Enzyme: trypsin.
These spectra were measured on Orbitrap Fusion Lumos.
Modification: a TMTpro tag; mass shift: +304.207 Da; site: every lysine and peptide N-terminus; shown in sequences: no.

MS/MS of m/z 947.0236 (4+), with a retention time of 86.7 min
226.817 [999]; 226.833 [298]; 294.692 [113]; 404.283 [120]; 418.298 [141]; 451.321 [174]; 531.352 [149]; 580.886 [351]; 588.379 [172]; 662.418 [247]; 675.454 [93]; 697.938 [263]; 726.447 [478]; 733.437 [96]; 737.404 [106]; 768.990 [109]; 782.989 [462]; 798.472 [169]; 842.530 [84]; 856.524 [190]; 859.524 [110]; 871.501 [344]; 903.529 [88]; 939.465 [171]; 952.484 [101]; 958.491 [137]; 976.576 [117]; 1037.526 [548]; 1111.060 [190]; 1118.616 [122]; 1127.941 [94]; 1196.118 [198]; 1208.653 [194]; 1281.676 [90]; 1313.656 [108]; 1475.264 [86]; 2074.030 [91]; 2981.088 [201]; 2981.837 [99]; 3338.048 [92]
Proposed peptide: VKPQVYAGLFPVSSDDYEAFRDALGK
Match confidence: 90%
Precursor error: -0.1 ppm; Share of listed intensity explained: 49%; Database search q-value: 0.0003; Measured neutral mass: 3784.065 Da; Order not fixed by the main ion series: P3-Q4, P11-V12, S13-D16, Y17-G25
Peak identities: 451.321 (y1) | 737.404 (y10++) | 939.465 (y14++) | 2074.030 (y16) | 1037.526 (y16++) | 1111.060 (y17++) | 1196.118 (y19++) | 1475.264 (y24++) | 1127.941 (y25+++) | 404.283 (b1) | 531.352 (b4++) | 580.886 (b5++) | 662.418 (b6++) | 697.938 (b7++) | 726.447 (b8++) | 782.989 (b9++) | 856.524 (b10++)